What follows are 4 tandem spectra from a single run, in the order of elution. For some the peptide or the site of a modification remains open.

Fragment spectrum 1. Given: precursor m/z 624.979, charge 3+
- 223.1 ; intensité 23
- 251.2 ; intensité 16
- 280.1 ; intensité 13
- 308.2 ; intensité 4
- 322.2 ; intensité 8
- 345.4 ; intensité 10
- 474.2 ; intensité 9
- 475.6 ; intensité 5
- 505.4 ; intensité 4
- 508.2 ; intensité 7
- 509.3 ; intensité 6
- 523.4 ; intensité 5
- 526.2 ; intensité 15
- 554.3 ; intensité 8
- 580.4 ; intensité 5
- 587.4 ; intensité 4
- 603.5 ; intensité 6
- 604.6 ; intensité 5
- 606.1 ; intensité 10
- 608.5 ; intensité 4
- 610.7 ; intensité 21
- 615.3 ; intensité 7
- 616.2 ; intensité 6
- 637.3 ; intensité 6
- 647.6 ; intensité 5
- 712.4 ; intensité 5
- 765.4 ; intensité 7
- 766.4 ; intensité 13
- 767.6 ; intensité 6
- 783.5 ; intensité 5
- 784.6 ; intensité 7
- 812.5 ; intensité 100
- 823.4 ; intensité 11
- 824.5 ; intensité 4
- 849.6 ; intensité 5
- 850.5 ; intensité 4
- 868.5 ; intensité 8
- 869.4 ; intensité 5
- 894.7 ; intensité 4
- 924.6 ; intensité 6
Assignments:
y3 +VAR: 345.4
y4 +E: 474.2
y5 +E: 603.5
y6 +Y: 766.4
y7 +K: 894.7
y8²⁺ +R: 526.2
y13²⁺: 783.5
b2 +(+57.02)-HI: 308.2
b4 +AE: 508.2
b5 +E: 637.3
b7 +AD: 823.4
a2: 280.1
b7+i: 824.5
Call: (+57.02)-HIAEEADRKYEEVAR
Estimated confidence: 40%
Alternatives: HIAE(+57.02)EADRKYEEVAR (15%); H(+57.02)IAEEADRKYEEVAR (10%); HIAEEAD(+57.02)RKYEEVAR (5%); anything else (30%)
These differ only in where the modification sits.

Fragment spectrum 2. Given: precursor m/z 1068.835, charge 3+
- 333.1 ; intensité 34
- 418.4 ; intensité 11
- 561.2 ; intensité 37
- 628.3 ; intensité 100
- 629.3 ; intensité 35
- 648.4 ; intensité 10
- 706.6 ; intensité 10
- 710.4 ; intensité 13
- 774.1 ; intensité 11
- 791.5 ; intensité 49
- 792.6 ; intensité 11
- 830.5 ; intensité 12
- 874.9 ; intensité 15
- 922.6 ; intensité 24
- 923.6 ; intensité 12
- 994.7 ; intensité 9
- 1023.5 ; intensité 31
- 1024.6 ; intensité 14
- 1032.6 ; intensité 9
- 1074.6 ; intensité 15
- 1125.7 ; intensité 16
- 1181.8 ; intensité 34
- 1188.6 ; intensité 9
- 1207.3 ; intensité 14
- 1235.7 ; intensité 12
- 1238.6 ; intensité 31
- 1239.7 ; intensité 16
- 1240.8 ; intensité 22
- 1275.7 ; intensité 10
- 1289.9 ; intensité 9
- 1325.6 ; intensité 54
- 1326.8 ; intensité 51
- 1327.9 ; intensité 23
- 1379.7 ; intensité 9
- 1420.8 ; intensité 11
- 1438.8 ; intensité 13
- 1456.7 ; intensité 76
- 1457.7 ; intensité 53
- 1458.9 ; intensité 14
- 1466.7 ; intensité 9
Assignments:
y6: 628.3
y7 +Y: 791.5
y8 +M: 922.6
y9 +T: 1023.5
y11 +GT: 1181.8
y12 +G: 1238.6
y13 +S: 1325.6
y14 +M: 1456.7
b8: 1074.6
b14²⁺: 874.9
y6+i: 629.3
y7+i: 792.6
y8+i: 923.6
y9+i: 1024.6
y12+i: 1239.7
y13+i: 1326.8
y14+i: 1457.7
Call: C(+57.02)DIDIRK(+58.01)DLYANNVMSGGTTMYPGIADR
Estimated confidence: 30%
Alternatives: anything else (70%)

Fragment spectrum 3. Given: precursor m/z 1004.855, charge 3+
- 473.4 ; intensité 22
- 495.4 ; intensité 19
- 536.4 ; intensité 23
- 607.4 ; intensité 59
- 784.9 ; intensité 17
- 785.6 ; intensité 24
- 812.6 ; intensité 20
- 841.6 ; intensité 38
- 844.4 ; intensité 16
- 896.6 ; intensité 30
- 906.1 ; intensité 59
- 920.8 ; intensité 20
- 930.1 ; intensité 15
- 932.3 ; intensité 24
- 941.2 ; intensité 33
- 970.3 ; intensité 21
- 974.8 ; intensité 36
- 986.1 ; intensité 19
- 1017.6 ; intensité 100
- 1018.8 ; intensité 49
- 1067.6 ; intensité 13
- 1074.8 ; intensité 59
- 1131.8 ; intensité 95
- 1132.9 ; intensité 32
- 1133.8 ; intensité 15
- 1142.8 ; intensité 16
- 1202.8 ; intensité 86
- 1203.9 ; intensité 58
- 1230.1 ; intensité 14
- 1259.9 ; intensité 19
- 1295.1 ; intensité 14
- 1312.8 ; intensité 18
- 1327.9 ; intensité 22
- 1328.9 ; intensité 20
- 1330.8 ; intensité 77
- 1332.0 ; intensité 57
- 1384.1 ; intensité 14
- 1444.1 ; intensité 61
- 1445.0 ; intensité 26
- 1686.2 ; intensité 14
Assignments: none made
Call: unassigned

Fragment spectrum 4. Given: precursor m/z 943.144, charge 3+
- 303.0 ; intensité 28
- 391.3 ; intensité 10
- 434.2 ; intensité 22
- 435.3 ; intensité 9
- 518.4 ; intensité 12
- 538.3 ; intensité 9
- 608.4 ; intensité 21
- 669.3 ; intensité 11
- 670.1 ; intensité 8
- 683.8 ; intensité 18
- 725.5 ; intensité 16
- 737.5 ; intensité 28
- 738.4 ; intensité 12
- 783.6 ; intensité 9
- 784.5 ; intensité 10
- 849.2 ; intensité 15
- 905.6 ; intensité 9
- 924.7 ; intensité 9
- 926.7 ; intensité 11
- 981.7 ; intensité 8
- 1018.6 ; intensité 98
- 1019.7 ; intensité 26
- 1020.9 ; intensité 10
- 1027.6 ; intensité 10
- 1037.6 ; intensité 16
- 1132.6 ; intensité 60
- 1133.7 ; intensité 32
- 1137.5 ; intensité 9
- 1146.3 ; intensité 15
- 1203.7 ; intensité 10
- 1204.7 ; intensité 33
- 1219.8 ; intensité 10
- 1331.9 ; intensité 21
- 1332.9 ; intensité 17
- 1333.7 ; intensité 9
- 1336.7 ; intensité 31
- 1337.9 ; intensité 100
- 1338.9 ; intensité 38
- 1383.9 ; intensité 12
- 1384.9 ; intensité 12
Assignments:
y6: 608.4
y7 +E: 737.5
y10 +PAL: 1018.6
y11 +N: 1132.6
y12 +A: 1203.7
y13 +Q: 1331.9
b10: 1027.6
b13 +DQI: 1383.9
b17²⁺: 905.6
b22²⁺: 1146.3
b23²⁺ +F: 1219.8
b13-H2O²⁺: 683.8
b22-H2O²⁺: 1137.5
y7+i: 738.4
y10+i: 1019.7
y11+i: 1133.7
y13+i: 1332.9
b13+i: 1384.9
Call: DQTPGKGTLEDQIIQANPALEAFGN(+0.98)AK
Estimated confidence: 85%
Alternatives: anything else (15%)

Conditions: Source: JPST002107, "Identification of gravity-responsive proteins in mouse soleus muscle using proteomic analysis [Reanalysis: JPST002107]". Organism: Mus musculus. Proteins were proteolysed with trypsin. Instrument and fragmentation method: LTQ Orbitrap Elite, CID. Fragments were measured at unit resolution, so match them within 0.5 m/z.